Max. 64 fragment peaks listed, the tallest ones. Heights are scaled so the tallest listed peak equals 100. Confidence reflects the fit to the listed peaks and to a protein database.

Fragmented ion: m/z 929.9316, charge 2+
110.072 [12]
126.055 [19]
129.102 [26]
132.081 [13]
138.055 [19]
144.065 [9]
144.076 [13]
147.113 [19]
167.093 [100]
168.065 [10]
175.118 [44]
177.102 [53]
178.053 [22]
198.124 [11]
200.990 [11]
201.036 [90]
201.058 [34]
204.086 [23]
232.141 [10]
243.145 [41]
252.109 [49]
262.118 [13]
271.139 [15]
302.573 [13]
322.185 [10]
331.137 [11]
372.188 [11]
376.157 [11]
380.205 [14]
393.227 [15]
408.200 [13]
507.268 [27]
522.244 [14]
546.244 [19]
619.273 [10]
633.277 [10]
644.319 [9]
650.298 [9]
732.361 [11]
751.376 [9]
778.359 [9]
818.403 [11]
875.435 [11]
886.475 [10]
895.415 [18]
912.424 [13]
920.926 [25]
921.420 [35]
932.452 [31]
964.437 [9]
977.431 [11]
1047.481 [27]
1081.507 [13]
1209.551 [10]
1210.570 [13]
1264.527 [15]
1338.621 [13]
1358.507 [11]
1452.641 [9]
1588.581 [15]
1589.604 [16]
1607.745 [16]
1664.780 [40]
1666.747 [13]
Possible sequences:
#1 H[+57.0215]GGVNQQWYINNTDR, probability 0.55
#2 [+57.0215]-HGGVNQQWYINNTDR, probability 0.20
Precursor neutral mass: 1857.849 Da
Peak assignments (top candidate): 167.09 is a1, 252.11 is b2, 175.12 is y1, 1664.78 is y14, 921.42 is prec-NH3²⁺, 920.93 is prec-H2O²⁺, 895.42 is y7, 1607.75 is y13, 271.14 is internal GVN, 380.21 is a4, 522.24 is b5, 408.20 is b4, 1666.75 is b14-H2O, 1081.51 is y8, 110.07 is imm H, 732.36 is y6, 1209.55 is y9, 619.27 is y5, 633.28 is b6-NH3, 650.30 is b6, 964.44 is b8, 778.36 is b7

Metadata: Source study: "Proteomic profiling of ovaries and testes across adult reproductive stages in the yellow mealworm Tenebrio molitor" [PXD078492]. The analysed material came from Tenebrio molitor. Cleavage enzyme: trypsin. The fragmentation method was HCD, and the measurements were made on Q Exactive HF.